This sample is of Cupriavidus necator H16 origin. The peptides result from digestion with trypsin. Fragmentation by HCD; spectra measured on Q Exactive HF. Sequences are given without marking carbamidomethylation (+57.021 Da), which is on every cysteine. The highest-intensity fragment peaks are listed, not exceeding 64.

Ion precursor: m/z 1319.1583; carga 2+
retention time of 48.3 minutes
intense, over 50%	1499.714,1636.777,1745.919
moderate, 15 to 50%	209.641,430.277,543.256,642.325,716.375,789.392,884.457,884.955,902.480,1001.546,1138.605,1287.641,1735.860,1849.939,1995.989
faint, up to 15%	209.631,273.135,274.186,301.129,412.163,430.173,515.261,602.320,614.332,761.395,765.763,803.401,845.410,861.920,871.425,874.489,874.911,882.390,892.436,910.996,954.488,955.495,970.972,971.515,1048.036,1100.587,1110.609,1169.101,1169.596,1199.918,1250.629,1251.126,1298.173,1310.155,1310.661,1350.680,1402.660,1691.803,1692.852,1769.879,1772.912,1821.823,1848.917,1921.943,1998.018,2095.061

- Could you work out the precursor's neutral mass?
  Taking the proton mass 1.00728 off the m/z and then multiplying by 2 gives 2636.302 Da.

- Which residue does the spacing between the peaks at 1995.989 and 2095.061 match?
  The separation is 99.072, consistent with valine (V) at residue mass 99.068.

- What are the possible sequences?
  HYEIVFIVHPDQSEQVPAMIER 99%

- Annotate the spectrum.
  273.14 = a2; 301.13 = b2; 412.16 = b3-H2O; 430.17 = b3; 515.26 = a4; 543.26 = b4; 614.33 = a5; 642.33 = b5; 716.38 = y6; 761.40 = a6; 789.39 = b6; 884.46 = b7-H2O; 902.48 = b7; 1001.55 = b8; 1048.04 = y18^2+; 1110.61 = a9; 1138.61 = b9; 1169.10 = y20^2+; 1169.60 = y20^2+ M+1; 1250.63 = y21^2+; 1287.64 = y11; 1310.16 = precursor-H2O^2+; 1350.68 = b11; 1402.66 = y12; 1499.71 = y13; 1636.78 = y14; 1848.92 = y16; 1921.94 = b16; 1995.99 = y17; 2095.06 = y18

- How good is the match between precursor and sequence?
  The mass error is -1.4 ppm, as the calculated m/z is 1319.1601.